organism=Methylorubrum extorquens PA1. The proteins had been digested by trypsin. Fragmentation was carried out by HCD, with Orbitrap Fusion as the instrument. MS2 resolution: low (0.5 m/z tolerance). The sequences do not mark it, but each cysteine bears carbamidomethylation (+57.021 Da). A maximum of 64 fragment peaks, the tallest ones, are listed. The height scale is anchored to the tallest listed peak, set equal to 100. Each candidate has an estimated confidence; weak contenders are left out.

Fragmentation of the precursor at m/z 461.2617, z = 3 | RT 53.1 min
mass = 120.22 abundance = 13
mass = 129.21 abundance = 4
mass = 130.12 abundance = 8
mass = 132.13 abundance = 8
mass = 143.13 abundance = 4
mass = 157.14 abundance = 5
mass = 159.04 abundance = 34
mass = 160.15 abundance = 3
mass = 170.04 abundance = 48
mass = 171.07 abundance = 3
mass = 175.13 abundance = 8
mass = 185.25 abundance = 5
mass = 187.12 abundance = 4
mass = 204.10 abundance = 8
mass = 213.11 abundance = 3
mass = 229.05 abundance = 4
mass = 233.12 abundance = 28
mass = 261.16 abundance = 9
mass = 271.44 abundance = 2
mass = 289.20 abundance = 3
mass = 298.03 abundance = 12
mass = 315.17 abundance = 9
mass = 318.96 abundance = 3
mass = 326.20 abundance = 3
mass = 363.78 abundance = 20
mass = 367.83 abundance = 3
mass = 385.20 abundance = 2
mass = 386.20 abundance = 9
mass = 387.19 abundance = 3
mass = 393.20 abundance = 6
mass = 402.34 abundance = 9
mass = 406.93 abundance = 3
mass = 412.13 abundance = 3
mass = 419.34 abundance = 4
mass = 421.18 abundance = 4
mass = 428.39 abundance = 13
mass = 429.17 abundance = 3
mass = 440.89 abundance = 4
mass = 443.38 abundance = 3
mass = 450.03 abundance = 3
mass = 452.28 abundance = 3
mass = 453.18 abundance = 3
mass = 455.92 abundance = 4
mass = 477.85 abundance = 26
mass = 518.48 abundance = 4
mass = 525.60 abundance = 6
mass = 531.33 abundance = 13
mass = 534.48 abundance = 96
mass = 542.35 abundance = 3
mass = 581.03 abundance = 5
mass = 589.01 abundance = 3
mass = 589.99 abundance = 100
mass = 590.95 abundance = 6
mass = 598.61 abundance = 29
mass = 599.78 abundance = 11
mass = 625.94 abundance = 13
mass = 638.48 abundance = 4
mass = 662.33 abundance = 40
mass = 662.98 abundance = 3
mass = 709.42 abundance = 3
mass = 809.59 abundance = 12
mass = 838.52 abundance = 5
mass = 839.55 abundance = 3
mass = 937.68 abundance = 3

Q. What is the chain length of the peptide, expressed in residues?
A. Number of residues: 12.

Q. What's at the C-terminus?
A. R, arginine.

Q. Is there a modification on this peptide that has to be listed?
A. None.

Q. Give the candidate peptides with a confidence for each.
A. WQIVEAIRPGGR, probability 99%

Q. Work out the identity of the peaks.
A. [(157.14, "y1-H2O"), (159.04, "immonium W"), (175.13, "y1"), (289.20, "y3"), (298.03, "b2-NH3"), (315.17, "b2"), (363.78, "y7(2+)"), (386.20, "y4"), (387.19, "y4 M+1"), (428.39, "y8(2+) or b3"), (477.85, "y9(2+)"), (534.48, "y10(2+)"), (542.35, "y5"), (598.61, "y11(2+)")]

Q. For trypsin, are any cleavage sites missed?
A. None present.

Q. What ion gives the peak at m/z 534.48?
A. The peak at m/z 534.48 belongs to y10(2+), i.e. the last 10 residues (IVEAIRPGGR), charge 2+.

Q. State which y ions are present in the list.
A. y1, y3, y4, y5, y7, y9, y10 and y11.

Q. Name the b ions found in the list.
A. b2.